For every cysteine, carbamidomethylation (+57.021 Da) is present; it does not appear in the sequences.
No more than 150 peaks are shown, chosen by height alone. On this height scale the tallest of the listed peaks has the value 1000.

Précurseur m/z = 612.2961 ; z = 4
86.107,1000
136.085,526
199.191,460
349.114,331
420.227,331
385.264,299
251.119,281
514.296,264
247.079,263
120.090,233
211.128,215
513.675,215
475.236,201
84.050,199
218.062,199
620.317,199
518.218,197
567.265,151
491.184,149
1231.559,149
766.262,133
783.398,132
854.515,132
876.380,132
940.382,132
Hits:
* ILVCGMSDILLSDMDYSLSSAR, probability 0.60
* something unlisted, probability 0.40
Measured neutral mass: 2445.155 Da
Matched peaks:
420.227 → y4
620.317 → y6
1231.559 → y11
783.398 → y7
876.380 → b8

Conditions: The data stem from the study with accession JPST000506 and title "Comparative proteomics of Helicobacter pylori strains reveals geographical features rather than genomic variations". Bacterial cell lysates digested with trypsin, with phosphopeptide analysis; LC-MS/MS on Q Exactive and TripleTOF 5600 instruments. Sample conditions: organism: Helicobacter pylori. Enzymatic digestion was performed using trypsin.